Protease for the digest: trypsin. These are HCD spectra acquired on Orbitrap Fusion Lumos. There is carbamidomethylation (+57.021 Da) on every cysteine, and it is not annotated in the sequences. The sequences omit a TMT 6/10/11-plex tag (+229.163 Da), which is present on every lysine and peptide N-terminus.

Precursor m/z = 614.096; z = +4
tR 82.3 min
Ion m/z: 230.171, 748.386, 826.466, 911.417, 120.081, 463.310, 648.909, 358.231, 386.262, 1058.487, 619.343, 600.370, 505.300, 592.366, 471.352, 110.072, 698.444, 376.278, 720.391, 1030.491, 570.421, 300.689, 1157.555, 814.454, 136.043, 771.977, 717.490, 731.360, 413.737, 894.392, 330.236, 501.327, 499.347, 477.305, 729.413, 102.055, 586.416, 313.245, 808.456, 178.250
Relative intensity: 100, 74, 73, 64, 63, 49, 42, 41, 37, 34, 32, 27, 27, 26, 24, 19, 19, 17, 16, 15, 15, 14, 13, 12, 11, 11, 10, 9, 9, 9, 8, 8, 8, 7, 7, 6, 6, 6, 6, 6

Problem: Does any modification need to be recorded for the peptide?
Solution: Yes, the peptide has dioxidation on M5.

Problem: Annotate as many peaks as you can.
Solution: 376.278 y1, 463.310 y2, 600.370 y3, 300.689 y3²⁺, 729.413 y4, 826.466 y5, 413.737 y5²⁺, 592.366 y6²⁺, 648.909 y7²⁺, 698.444 y8²⁺, 771.977 y9²⁺, 358.231 b1, 505.300 b2, 619.343 b3, 748.386 b4, 911.417 b5, 1058.487 b6, 1157.555 b7, 814.454 b9²⁺, 808.456 y5-H2O, 731.360 b4-NH3, 894.392 b5-NH3, 330.236 a1, 477.305 a2, 720.391 a4, 1030.491 a6, 471.352 internal-LK, 570.421 internal-VLK, 717.490 internal-FVLK, 102.055 imm(E), 110.072 imm(H), 120.081 imm(F), 230.171 cleaved tag

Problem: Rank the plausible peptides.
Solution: QFNEM(+31.99)FVLKPEHSK
Estimated confidence: 90%

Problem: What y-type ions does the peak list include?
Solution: y1, y2, y3, y4, y5, y6, y7, y8 and y9.